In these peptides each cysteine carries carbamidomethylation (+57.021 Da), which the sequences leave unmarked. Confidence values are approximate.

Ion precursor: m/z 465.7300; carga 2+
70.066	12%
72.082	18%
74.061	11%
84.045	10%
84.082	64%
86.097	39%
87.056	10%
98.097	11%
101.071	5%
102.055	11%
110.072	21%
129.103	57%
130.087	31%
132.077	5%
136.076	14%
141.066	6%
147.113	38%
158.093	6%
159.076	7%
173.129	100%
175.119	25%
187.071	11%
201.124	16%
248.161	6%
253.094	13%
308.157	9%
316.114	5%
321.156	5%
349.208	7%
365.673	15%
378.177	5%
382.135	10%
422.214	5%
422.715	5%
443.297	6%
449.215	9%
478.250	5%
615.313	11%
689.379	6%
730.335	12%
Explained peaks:
  147.113 y1
  248.161 y2
  349.208 y3
  478.250 y4
  615.313 y5
  308.157 y5(2+)
  730.335 y6
  365.673 y6(2+)
  422.214 y7(2+)
  201.124 b2
  129.103 y1-H2O
  130.087 y1-NH3
  173.129 a2
  253.094 internal DH
  382.135 internal DHE
  74.061 immonium T
  84.045 immonium E-H2O
  84.082 immonium K-NH3
  86.097 immonium L/I
  102.055 immonium E
  110.072 immonium H
  422.715 y7(2+) isotope
Top hit: SLDHETTK
Assignment confidence: 99%
Lower-ranked matches: none
PTMs: none; Elemental formula: C38H63N11O16; Explained intensity: 75%; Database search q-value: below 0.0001; Observed mass: 929.445 Da; Residues the ladder does not order: none

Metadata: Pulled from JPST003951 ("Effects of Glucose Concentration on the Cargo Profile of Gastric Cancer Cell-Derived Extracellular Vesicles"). Organism: Mus musculus. Recorded for this sample: strain: GAN-KP gastric cancer cells; material: extracellular vesicles from conditioned medium. Proteins were proteolysed with trypsin. The instrument was Q Exactive.